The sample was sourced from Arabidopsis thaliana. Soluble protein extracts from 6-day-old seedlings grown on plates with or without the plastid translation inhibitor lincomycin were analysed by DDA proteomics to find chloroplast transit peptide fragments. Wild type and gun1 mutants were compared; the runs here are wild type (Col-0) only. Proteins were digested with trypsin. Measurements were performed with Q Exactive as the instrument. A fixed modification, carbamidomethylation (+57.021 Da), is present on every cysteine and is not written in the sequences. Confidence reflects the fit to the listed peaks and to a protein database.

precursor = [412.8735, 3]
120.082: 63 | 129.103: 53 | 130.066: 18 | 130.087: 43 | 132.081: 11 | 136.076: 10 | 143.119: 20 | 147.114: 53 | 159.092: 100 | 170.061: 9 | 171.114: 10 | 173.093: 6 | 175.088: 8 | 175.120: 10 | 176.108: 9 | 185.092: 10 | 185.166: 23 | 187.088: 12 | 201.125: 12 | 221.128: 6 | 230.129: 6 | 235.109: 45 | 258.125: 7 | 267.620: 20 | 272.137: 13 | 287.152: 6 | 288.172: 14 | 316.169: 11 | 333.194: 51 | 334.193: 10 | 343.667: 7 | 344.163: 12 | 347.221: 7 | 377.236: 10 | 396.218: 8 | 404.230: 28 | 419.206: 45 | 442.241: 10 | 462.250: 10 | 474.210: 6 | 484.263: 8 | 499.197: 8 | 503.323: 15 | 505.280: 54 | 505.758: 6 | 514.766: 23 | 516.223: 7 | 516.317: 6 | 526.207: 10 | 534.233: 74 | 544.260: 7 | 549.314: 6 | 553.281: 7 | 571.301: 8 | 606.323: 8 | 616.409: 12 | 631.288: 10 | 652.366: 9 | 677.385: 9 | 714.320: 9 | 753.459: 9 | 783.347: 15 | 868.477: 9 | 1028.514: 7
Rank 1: DFRDPTTAWK
Chance of being right: 99%
Close rivals: nothing close
Mass error: +4.2 ppm; Intensity explained: 61%; Cleavages seen: 7 of 9
Assigned peaks:
imm. F	120.082
y1-H2O	129.103
y1-NH3	130.087
y1	147.114
imm. W	159.092
int. TA	173.093
int. AW-CO	230.129
a2	235.109
int. AW	258.125
b4++	267.620
int. RD	272.137
y2-NH3	316.169
y2	333.194
y3	404.230
b3	419.206
y4	505.280
b4-H2O	516.223
b4	534.233
y5	606.323
b5	631.288
b6-H2O	714.320